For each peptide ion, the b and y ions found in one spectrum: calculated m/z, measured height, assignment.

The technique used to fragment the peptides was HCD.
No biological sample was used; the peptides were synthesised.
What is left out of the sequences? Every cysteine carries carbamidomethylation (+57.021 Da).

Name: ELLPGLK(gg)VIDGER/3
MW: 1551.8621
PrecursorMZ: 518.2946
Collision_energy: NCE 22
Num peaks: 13
243.134 90 b2
295.151 40 y5^2
344.685 20 y6^2
356.218 30 b3
361.183 40 y3
465.754 40 y7^2
476.210 160 y4
550.807 40 y9^2
589.294 130 y5
599.333 999 y10^2
623.376 20 b6
655.875 160 y11^2
688.362 50 y6

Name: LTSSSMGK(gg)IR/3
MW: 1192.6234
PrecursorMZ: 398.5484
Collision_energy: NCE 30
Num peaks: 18
175.119 190 y1
215.139 140 b2
265.674 70 y3^2
288.203 220 y2
294.185 20 y4^2
359.705 70 y5^2
403.221 40 y6^2
446.737 40 y7^2
476.235 40 b5
490.253 10 y8^2
510.263 10 b9^2
530.341 240 y3
540.777 10 y9^2
587.362 999 y4
718.403 330 y5
805.435 340 y6
892.467 220 y7
979.499 40 y8

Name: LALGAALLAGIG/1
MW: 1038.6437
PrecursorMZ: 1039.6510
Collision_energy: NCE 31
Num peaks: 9
185.128 90 b2
298.213 270 b3
355.234 190 b4
426.271 500 b5
497.308 749 b6
610.392 999 b7
723.476 360 b8
794.513 160 b9
851.535 120 b10

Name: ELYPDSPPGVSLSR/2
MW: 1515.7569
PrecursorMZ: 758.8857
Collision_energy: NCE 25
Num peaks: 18
243.134 420 b2
262.151 20 y2
375.235 10 y3
406.197 130 b3
406.735 170 y8^2
450.251 40 y9^2
462.267 70 y4
556.291 999 y11^2
618.357 20 y6
637.822 569 y12^2
705.309 40 b6
715.410 110 y7
812.462 390 y8
899.495 200 y9
1014.521 90 y10
1055.504 10 b10
1111.574 879 y11
1274.638 40 y12

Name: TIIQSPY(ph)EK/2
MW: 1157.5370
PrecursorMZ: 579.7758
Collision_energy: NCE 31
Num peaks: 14
147.113 40 y1
215.139 749 b2
276.155 20 y2
308.623 30 y4^2
328.223 80 b3
416.168 40 y6^2
456.282 20 b4
472.710 80 y7^2
519.185 50 y3
616.238 649 y4
703.270 999 y5
831.328 20 y6
944.412 709 y7
1057.497 10 y8

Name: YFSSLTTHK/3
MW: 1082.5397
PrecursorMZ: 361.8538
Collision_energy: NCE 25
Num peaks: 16
147.113 200 y1
193.113 30 y3^2
243.637 80 y4^2
284.172 300 y2
300.179 130 y5^2
311.139 300 b2
343.695 280 y6^2
385.219 410 y3
387.211 699 y7^2
398.171 60 b3
460.745 460 y8^2
485.203 40 b4
486.267 999 y4
599.351 440 y5
686.383 679 y6
773.415 450 y7

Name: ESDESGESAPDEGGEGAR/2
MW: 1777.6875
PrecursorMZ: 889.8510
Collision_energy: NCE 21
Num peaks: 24
175.119 10 y1
303.178 30 y3
332.109 20 b3
461.151 40 b4
489.242 10 y5
546.263 110 y6
548.183 30 b5
605.205 20 b6
675.306 30 y7
724.300 10 y15^2
734.247 80 b7
781.814 20 y16^2
790.333 40 y8
821.280 60 b8
887.385 999 y9
892.317 310 b9
958.422 150 y10
1045.454 190 y11
1104.396 20 b11
1174.497 20 y12
1231.519 70 y13
1233.439 30 b12
1318.551 50 y14
1476.525 20 b15

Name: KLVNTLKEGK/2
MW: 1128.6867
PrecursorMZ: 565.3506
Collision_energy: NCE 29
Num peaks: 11
147.113 120 y1
204.134 220 y2
242.186 180 b2
444.761 60 y8^2
492.298 30 b9^2
501.303 20 y9^2
556.345 200 b5
888.515 999 y8
926.567 100 b8
983.588 70 b9
1001.599 549 y9

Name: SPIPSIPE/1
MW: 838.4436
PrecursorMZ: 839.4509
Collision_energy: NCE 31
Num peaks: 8
185.092 300 b2
245.113 999 y2
298.176 639 b3
358.197 100 y3
395.229 110 b4
482.261 230 b5
542.282 320 y5
595.345 240 b6

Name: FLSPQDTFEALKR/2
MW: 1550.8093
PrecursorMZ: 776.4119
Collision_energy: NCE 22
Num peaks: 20
175.119 50 y1
261.160 110 b2
303.214 20 y2
348.192 100 b3
416.298 10 y3
487.335 30 y4
554.293 10 y9^2
573.303 10 b5
602.820 999 y10^2
616.378 20 y5
646.336 869 y11^2
688.330 50 b6
702.878 40 y12^2
763.446 30 y6
864.494 80 y7
979.521 40 y8
1065.489 10 b9
1107.579 20 y9
1204.632 140 y10
1291.664 80 y11

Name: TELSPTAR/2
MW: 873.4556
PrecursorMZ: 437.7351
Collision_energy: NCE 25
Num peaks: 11
175.119 20 y1
222.632 70 y4^2
231.098 829 b2
266.148 20 y5^2
344.182 110 b3
347.204 10 y3
431.214 60 b4
444.257 490 y4
531.289 559 y5
644.373 999 y6
773.415 40 y7

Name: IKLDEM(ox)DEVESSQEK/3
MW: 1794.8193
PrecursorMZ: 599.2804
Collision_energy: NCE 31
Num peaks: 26
147.113 80 y1
242.186 130 b2
246.127 10 y4^2
276.155 110 y2
289.643 20 y5^2
355.270 30 b3
373.691 20 b6^2
403.698 30 y7^2
404.214 60 y3
431.205 110 b7^2
470.297 70 b4
491.246 190 y4
495.726 130 b8^2
525.733 20 y9^2
545.260 20 b9^2
578.278 719 y5
707.321 999 y6
746.375 70 b6
806.389 410 y7
825.364 20 b14^2
841.875 50 y14^2
861.402 200 b7
935.432 50 y8
990.445 380 b8
1050.459 40 y9
1089.513 80 b9